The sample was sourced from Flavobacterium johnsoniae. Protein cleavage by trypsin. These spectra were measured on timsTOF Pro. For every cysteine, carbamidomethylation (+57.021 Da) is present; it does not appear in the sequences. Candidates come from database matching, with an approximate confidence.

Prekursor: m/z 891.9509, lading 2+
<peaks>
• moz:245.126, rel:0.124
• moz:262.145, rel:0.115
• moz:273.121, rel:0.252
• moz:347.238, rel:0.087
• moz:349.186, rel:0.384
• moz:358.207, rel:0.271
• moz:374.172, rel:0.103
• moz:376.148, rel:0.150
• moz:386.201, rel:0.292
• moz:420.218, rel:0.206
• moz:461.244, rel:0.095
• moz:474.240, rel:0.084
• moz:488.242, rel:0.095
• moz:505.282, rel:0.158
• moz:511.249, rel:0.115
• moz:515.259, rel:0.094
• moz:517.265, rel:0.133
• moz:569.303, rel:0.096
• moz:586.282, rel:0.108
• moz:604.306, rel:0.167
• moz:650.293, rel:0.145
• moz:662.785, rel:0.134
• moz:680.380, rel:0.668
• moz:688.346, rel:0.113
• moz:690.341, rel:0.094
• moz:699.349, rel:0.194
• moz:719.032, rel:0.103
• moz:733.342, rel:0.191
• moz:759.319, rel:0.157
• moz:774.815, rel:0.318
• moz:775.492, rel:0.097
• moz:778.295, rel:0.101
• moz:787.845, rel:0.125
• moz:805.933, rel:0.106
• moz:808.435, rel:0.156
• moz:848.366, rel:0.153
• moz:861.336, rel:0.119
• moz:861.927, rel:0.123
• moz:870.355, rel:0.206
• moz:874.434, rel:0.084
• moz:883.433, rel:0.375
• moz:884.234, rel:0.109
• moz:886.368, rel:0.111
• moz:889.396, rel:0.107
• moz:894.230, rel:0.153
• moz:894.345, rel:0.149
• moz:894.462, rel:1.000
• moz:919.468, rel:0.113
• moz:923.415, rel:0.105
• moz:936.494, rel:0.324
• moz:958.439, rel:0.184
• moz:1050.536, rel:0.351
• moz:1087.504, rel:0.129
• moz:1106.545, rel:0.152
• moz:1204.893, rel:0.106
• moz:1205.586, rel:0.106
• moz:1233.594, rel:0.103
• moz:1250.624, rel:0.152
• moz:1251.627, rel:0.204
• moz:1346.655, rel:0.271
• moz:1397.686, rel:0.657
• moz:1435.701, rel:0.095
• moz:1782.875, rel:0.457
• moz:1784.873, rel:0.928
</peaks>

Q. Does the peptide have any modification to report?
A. No reportable modification.

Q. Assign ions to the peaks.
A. 349.186 -> y3, 420.218 -> y4, 680.380 -> y6, 808.435 -> y7, 936.494 -> y8, 1050.536 -> y9, 1250.624 -> y11, 1397.686 -> y12, 699.349 -> y12^2, 273.121 -> b3, 386.201 -> b4, 604.306 -> b6, 733.342 -> b7, 919.468 -> y8-17, 517.265 -> y9-17^2, 1233.594 -> y11-17, 690.341 -> y12-18^2, 515.259 -> b5-18, 958.439 -> b9-17, 1346.655 -> b12-17, 245.126 -> a3, 358.207 -> a4, 883.433 -> precursor-17^2, 1782.875 -> precursor, 461.244 -> IFAE internal, 1251.627 -> y11 13C

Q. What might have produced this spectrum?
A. SANIFAENQQLFASSR
Reliability: confident, 99%